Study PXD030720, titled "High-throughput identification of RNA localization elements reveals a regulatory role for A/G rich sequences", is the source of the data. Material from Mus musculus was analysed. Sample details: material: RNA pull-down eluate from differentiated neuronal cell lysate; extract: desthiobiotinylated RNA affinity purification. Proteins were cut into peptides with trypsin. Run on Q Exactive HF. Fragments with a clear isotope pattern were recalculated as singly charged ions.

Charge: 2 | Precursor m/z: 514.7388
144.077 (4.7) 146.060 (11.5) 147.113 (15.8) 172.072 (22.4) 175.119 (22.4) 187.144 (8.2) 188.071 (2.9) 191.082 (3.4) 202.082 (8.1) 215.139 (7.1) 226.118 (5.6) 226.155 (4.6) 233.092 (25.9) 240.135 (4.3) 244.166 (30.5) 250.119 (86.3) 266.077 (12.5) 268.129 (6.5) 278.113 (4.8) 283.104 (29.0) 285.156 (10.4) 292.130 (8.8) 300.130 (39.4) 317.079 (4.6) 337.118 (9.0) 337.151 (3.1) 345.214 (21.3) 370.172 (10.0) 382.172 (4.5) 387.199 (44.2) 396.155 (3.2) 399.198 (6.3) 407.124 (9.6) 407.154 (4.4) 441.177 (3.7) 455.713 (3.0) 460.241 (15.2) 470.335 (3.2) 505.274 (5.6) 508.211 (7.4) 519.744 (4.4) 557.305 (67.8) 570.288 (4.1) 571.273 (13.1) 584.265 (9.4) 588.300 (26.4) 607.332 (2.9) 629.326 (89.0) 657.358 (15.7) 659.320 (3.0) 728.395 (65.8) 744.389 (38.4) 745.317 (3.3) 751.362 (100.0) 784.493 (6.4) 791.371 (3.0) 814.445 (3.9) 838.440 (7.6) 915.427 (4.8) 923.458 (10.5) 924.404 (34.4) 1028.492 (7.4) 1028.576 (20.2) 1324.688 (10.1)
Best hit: NYYQDTPK, 99%
Modified residues: none | Molecular formula: C46H65N11O16 | Error: +1.9 ppm | Explained intensity: 30% | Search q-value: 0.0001 | Source protein: Nucleolar protein 16 (Nop16, Q9CPT5) | Protein positions: 139-146 | Organism: Mus musculus | Residues the ladder does not order: N1-Y2
Fragment assignments:
147.11,y1
226.16,y2-H2O
244.17,y2
250.12,a2
278.11,b2
345.21,y3
407.15,int YQD
441.18,b3
460.24,y4
570.29,y5-H2O
571.27,y5-NH3
588.30,y5
751.36,y6